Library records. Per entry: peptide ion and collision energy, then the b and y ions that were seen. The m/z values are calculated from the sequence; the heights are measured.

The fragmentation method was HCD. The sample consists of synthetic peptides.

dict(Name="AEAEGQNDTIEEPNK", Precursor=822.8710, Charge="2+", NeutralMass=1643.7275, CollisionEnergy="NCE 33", mz_values=[147.11, 201.09, 261.16, 272.12, 358.21, 401.17, 458.19, 487.25, 586.25, 616.29, 729.38, 830.43, 945.45, 1059.50, 1187.55, 1244.58, 1373.62, 1444.66], intensity_values=[6, 90, 13, 35, 100, 8, 2, 23, 3, 30, 14, 18, 14, 28, 5, 30, 7, 7], ion=["y1", "b2", "y2", "b3", "y3", "b4", "b5", "y4", "b6", "y5", "y6", "y7", "y8", "y9", "y10", "y11", "y12", "y13"])

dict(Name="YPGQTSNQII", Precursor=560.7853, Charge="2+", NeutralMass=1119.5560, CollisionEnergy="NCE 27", mz_values=[132.10, 245.19, 547.25, 748.33, 876.38, 989.47], intensity_values=[21, 14, 11, 13, 100, 19], ion=["y1", "y2", "b5", "b7", "b8", "b9"])

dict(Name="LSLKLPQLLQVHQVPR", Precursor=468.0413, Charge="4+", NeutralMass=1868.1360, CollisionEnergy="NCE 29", mz_values=[175.12, 201.12, 272.17, 318.68, 326.72, 368.22, 371.24, 390.75, 432.25, 438.93, 442.30, 447.29, 476.62, 488.79, 499.30, 500.31, 519.32, 545.33, 555.39, 557.01, 586.02, 609.36, 636.36, 652.44, 657.89, 714.43, 735.43, 778.48, 780.50, 863.48, 893.58, 976.57, 1089.65, 1217.71], intensity_values=[2, 13, 9, 6, 1, 3, 6, 3, 5, 11, 23, 1, 2, 14, 11, 3, 13, 16, 4, 13, 48, 4, 17, 1, 100, 30, 10, 10, 6, 9, 2, 5, 4, 1], ion=["y1", "b2", "y2", "y5^2", "b6^2", "y6^2", "y3", "b7^2", "y7^2", "y11^3", "b4", "b8^2", "y12^3", "y8^2", "y4", "b13^3", "y13^3", "y9^2", "b5", "y14^3", "y15^3", "y10^2", "y5", "b6", "y11^2", "y12^2", "y6", "y13^2", "b7", "y7", "b8", "y8", "y9", "y10"])